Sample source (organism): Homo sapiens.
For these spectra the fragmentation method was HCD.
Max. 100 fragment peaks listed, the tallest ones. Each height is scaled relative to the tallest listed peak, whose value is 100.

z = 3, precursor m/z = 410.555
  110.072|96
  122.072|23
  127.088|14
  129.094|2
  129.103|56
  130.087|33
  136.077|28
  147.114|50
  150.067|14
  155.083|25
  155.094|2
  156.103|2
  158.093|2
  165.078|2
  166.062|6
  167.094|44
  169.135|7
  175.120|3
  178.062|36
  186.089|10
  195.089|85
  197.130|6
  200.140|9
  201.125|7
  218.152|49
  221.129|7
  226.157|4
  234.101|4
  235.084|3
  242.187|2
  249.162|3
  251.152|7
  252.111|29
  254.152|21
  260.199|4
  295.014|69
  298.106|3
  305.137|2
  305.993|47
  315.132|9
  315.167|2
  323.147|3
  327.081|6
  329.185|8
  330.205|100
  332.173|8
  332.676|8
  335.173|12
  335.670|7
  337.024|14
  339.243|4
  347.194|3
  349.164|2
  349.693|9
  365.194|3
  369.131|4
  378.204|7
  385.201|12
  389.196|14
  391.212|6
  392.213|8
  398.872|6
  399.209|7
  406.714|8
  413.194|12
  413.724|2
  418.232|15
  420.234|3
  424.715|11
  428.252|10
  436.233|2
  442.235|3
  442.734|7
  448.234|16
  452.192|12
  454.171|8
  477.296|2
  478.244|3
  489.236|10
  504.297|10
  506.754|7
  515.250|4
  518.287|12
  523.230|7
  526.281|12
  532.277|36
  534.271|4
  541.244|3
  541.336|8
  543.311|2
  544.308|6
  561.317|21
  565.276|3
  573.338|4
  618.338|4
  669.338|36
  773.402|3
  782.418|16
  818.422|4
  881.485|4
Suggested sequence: GHGPVIHNAEAK
Probability: 0.99
Chemical formula: C53H84N18O16
Calculated mass: 1228.6313 Da
Bond coverage: 10 of 11
Protein: Endoribonuclease LACTB2 (LACTB2, Q53H82)
Protein positions: 198-209
Peak labels: 147.11 y1, 218.15 y2, 347.19 y3, 418.23 y4, 532.28 y5, 669.34 y6, 335.17 y6(2+), 782.42 y7, 881.49 y8, 518.29 y10(2+), 195.09 b2, 252.11 b3, 349.16 b4, 448.23 b5, 561.32 b6, 349.69 b7(2+), 406.71 b8(2+), 442.24 b9(2+), 506.75 b10(2+), 129.10 y1-H2O, 130.09 y1-NH3, 200.14 y2-H2O, 201.13 y2-NH3, 329.19 y3-H2O, 515.25 y5-NH3, 234.10 b3-H2O, 543.31 b6-H2O, 167.09 a2, 127.09 internal-GP-CO, 155.08 internal-GP, 158.09 internal-NA-CO, 169.14 internal-PV-CO, 186.09 internal-NA, 197.13 internal-PV, 251.15 internal-IH, 254.15 internal-GPV, 315.13 internal-NAE, 323.15 internal-HNA, 365.19 internal-IHN, 391.21 internal-HGPV, 436.23 internal-IHNA, 452.19 internal-HNAE, 110.07 H immonium